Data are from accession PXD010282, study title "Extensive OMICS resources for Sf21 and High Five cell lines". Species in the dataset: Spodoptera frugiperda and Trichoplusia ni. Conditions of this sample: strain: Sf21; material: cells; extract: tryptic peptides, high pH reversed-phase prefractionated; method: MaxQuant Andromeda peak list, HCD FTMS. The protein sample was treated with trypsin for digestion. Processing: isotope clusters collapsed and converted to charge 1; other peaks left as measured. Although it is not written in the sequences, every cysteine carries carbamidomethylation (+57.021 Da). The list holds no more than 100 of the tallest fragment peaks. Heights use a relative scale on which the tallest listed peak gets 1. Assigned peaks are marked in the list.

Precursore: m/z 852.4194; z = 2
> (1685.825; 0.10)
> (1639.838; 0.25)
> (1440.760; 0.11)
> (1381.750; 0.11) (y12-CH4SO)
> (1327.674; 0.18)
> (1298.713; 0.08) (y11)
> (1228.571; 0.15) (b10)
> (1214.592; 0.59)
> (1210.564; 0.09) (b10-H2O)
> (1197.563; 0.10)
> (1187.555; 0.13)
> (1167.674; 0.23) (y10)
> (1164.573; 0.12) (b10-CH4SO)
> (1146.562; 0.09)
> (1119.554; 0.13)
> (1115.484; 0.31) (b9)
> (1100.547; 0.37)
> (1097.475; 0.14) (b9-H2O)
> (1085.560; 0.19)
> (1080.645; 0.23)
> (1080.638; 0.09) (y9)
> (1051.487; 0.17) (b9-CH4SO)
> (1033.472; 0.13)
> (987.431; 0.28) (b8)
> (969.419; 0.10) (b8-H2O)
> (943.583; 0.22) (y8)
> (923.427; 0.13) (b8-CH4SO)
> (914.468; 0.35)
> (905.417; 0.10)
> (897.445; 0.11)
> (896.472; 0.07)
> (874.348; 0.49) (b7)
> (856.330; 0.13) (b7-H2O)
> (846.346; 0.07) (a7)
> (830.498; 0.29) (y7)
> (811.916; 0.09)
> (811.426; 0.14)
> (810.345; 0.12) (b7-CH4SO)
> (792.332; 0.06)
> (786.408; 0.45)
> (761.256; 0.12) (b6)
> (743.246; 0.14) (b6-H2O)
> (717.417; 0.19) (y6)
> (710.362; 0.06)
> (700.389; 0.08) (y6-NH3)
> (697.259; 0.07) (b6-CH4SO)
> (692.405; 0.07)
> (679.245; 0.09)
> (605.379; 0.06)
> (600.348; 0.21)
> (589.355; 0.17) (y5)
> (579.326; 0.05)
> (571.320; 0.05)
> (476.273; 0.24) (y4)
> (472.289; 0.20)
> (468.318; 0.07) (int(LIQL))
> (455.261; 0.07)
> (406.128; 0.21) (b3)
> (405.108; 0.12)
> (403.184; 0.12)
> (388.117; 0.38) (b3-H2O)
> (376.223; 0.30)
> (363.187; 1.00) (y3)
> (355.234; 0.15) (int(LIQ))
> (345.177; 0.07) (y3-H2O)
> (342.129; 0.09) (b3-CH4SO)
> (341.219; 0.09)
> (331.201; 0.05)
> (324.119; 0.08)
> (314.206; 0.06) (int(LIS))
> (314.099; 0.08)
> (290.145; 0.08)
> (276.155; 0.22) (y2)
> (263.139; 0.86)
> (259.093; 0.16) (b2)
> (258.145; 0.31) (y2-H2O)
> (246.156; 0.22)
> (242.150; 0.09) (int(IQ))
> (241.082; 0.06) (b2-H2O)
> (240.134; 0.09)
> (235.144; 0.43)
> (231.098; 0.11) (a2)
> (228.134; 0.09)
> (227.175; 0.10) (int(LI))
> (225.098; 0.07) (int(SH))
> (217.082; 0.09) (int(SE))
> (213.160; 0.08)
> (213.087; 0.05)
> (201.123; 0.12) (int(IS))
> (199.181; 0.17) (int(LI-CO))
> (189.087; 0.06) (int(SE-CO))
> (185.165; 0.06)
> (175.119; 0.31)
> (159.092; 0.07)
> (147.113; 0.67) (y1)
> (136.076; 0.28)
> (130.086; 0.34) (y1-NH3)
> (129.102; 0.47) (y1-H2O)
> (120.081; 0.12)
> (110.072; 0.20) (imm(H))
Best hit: EEM[+15.9949]MSHLIQLISEK
Certainty: 0.99
Other possibilities: nothing close
Elemental formula: C72H122N18O25S2 | Mass error: -1.6 ppm | Intensity explained: 53% | Backbone bonds with an ion: 12 of 13 | Observed mass: 1702.824 Da